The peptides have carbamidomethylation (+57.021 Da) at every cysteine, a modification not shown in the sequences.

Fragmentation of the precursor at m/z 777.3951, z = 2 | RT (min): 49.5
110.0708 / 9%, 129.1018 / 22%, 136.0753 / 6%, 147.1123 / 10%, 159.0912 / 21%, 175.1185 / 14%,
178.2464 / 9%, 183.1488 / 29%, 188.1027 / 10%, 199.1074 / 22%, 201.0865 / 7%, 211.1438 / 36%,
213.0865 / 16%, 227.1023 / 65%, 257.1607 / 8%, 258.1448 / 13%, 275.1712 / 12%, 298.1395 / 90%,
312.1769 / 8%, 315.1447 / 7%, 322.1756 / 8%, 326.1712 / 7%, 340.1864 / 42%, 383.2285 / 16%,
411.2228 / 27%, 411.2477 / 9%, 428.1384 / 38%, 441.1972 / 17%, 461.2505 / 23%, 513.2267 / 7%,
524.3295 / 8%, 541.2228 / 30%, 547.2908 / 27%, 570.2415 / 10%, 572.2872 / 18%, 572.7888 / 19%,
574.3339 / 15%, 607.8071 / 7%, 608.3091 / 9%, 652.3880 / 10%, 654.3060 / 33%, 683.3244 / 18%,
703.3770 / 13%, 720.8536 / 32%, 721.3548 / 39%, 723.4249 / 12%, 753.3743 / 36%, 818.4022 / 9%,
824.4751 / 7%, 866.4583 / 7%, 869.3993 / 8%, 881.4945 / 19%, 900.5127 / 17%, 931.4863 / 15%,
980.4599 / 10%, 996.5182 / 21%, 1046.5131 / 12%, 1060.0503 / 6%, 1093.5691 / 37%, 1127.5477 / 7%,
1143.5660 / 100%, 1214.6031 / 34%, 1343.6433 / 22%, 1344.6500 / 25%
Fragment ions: 129.1018 = y1-H2O, 147.1123 = y1, 159.0912 = imm. W, 183.1488 = a2, 211.1438 = b2, 257.1607 = y2-H2O, 258.1448 = y2-NH3, 275.1712 = y2, 298.1395 = internal PEA, 322.1756 = b3-H2O, 326.1712 = internal PDL, 340.1864 = b3, 383.2285 = a4, 411.2228 = b4, 441.1972 = internal PDLD, 461.2505 = y3, 570.2415 = internal PDLDE, 572.2872 = y9++, 572.7888 = y9++ 13C, 574.3339 = y4, 607.8071 = y10++, 608.3091 = y10++ 13C, 683.3244 = internal PDLDEL, 703.3770 = y5, 720.8536 = y12++, 721.3548 = y12++ 13C, 818.4022 = y6, 931.4863 = y7, 980.4599 = b9, 1046.5131 = y8, 1143.5660 = y9, 1214.6031 = y10, 1343.6433 = y11, 1344.6500 = y11 13C
Rank 1: LPEAPDLDELWQK
How sure: 99%
Elemental formula: C71H108N16O23
Share of listed intensity explained: 61%
Bond coverage: 12 of 12
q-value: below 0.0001
Precursor neutral mass: 1552.776 Da
Residues the ladder does not order: none

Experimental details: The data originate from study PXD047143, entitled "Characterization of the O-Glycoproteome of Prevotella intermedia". Species sampled: Prevotella intermedia ATCC 25611 = DSM 20706. Conditions of this sample: strain: ATCC 25611. Protease for the digest: trypsin. The mass spectrometer used for acquisition was Orbitrap Fusion Lumos.